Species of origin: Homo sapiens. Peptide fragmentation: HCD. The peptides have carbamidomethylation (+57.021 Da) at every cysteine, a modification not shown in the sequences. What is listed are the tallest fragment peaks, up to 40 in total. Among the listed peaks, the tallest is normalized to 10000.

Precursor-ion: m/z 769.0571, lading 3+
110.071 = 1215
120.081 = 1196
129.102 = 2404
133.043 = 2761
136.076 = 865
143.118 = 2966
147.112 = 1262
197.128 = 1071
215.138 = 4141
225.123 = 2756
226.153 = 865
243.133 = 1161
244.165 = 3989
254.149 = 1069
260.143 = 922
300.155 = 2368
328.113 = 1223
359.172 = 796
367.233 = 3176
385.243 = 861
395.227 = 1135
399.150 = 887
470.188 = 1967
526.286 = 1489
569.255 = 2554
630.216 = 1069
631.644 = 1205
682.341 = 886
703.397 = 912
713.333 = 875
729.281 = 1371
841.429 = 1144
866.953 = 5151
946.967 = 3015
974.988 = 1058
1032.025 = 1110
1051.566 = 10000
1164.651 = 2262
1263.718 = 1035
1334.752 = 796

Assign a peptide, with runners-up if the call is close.
ELGICPDDAAVIPIKNNRFY
Match confidence: 99%
Next best: nothing close

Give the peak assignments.
1051.566 y8 | 866.953 y15 2+ | 215.138 a2 | 946.967 y16 2+ | 133.043 Imm-C(cam) | 225.123 b2-H2O | 569.255 int(PDDAAV) | 300.155 b3 | 1164.651 y9 | 470.188 int(PDDAA) | 526.286 y8 2+ | 328.113 int(PDD) | 120.081 Imm-F | 243.133 b2 | 841.429 y6 | 395.227 b4-H2O | 1032.025 y18 2+ | 1263.718 y10 | 703.397 y12 2+ | 399.150 int(PDDA) | 713.333 y5 | 136.076 Imm-Y | 1334.752 y11

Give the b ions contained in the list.
b2 and b3.

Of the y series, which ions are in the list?
y5, y6, y8, y9, y10, y11, y12, y15, y16 and y18.